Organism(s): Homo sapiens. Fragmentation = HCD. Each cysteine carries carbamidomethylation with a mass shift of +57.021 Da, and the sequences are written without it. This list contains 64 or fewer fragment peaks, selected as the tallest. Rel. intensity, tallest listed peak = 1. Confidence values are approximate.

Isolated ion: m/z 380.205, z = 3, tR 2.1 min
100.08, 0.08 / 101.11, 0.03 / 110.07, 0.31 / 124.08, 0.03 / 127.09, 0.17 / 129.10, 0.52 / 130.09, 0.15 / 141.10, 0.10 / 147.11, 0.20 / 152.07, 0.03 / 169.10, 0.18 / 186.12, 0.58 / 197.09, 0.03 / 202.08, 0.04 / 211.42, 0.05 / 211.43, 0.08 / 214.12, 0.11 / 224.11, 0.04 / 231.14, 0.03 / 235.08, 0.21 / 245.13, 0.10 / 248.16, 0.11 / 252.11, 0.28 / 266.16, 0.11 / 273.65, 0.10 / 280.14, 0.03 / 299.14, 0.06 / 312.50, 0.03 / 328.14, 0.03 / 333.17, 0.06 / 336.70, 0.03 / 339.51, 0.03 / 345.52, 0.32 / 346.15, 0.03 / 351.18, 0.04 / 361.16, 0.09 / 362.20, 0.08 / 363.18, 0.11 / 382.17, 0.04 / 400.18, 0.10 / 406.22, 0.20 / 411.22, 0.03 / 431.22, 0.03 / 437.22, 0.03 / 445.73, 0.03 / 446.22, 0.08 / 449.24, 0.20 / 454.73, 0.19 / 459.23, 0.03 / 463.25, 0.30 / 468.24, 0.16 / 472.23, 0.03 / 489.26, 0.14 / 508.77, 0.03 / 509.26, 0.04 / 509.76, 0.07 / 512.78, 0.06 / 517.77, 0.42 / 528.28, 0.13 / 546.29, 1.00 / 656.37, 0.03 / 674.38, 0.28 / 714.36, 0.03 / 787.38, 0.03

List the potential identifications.
NVNHKPSNTK
Certainty: 0.99

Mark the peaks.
{"147.11": "y1", "248.16": "y2", "362.20": "y3", "449.24": "y4", "546.29": "y5", "273.65": "y5^2", "674.38": "y6", "406.22": "y7^2", "463.25": "y8^2", "512.78": "y9^2", "214.12": "b2", "446.22": "b8^2", "129.10": "y1-H2O", "130.09": "y1-NH3", "231.14": "y2-NH3", "431.22": "y4-H2O", "528.28": "y5-H2O", "656.37": "y6-H2O", "454.73": "y8-NH3^2", "197.09": "b2-NH3", "437.22": "b8-H2O^2", "186.12": "a2", "202.08": "int SN", "224.11": "int NH-CO", "252.11": "int NH", "266.16": "int HK", "299.14": "int PSN", "351.18": "int VNH", "400.18": "int PSNT", "101.11": "imm(K)", "110.07": "imm(H)"}

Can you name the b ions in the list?
b2 and b8.

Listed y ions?
y1, y2, y3, y4, y5, y6, y7, y8 and y9.